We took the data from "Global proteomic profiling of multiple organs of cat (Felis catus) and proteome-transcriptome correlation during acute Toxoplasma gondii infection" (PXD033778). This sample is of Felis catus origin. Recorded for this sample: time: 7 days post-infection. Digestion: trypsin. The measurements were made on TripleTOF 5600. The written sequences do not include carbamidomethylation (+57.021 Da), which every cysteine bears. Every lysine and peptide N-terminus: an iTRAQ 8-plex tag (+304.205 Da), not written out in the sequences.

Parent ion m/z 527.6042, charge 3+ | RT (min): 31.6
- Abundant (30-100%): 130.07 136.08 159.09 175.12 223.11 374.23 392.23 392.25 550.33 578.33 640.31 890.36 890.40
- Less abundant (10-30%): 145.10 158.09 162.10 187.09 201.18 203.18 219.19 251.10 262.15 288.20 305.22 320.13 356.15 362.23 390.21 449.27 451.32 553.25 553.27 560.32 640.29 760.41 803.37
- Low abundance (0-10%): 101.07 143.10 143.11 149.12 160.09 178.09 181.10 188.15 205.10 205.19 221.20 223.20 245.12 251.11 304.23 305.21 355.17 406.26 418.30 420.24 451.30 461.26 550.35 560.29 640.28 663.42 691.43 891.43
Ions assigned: 175.12 y(1) | 262.15 y(2) | 390.21 y(3) | 553.27 y(4) | 803.37 y(6) | 890.40 y(7) | 392.25 b(1) | 578.33 b(2) | 158.09 y(1)-NH3 | 245.12 y(2)-NH3 | 560.32 b(2)-H2O | 550.33 a(2) | 663.42 a(3) | 101.07 Imm-Q | 136.08 Imm-Y | 159.09 Imm-W | 305.21 cleaved tag
Likeliest peptide: SWLSYSYQSR
Conf.: 0.99
Other possibilities: nothing close
PTMs: only the fixed ones | Formula: C65[13C]7H105N18[15N]O21 | Calculated monoisotopic mass: 1579.7938 Da | Share of listed intensity explained: 41% | Cleavages seen: 8 of 9 | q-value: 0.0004 | Protein match: Splicing factor 3B subunit 3 (SF3B3, M3WBJ5) | Residues: 719-728 | Organism: Felis catus | Order taken from the database: Y5-S6